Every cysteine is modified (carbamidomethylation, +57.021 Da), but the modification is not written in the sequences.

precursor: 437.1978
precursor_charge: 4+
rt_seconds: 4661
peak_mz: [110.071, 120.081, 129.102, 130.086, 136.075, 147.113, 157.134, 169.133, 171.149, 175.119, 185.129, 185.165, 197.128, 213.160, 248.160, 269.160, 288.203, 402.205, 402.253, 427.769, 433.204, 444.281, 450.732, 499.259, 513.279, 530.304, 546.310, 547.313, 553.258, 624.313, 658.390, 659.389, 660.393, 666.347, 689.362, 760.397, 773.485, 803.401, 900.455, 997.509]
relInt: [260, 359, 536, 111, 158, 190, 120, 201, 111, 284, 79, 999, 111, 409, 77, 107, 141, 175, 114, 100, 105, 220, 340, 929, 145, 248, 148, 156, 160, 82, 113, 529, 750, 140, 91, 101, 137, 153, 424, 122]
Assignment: YPQVDMFDHHDSVR (confidence 0.60)
Neutral mass: 1744.762 Da
Explained peaks: immonium H (110.071), immonium F (120.081), immonium Y (136.075), y1 (175.119), y7++ (433.204)
Another precursor seems to contribute: IVVPPHLGYGEK (3+), giving y1 (147.113), b2 (213.160), y5 (553.258), y6 (666.347), y7 (803.401), y8 (900.455), y9 (997.509)

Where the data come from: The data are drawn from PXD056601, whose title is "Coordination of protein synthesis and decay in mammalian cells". Species of origin: Mus musculus. The study asks how changes in global protein synthesis rates alter protein degradation and dilution rates in mammalian cells. It combines live-cell imaging and modelling with label-free proteomics of mouse fibroblasts (NIH/3T3) and mouse embryonic stem cells (CGR8) treated with cycloheximide or DMSO vehicle. Protein digestion was performed with trypsin. The mass spectrometer used was Orbitrap Exploris 480, with HCD as the fragmentation method.